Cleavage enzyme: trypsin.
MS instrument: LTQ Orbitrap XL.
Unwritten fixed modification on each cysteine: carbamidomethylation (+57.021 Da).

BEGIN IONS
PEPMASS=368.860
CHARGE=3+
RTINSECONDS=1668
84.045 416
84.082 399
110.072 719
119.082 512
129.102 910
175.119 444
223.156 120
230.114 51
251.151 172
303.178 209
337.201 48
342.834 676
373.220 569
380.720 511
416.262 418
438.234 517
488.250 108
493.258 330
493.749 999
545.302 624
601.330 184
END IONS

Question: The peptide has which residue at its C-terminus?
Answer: R (arginine).

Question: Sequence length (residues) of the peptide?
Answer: 9 residues in total.

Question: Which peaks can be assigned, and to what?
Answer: 175.119 = y1 +R, 303.178 = y2 +Q, 416.262 = y3 +L, 545.302 = y4 +E, 337.201 = y5++ +K, 380.720 = y6++ +S, 438.234 = y7++ +D, 230.114 = b2 +TQ, 493.258 = y8-H2O++, 493.749 = y8-NH3++, 84.045 = immonium E-H2O, 84.082 = immonium K-NH3

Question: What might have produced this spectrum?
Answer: TQDSKELQR (high, 99%)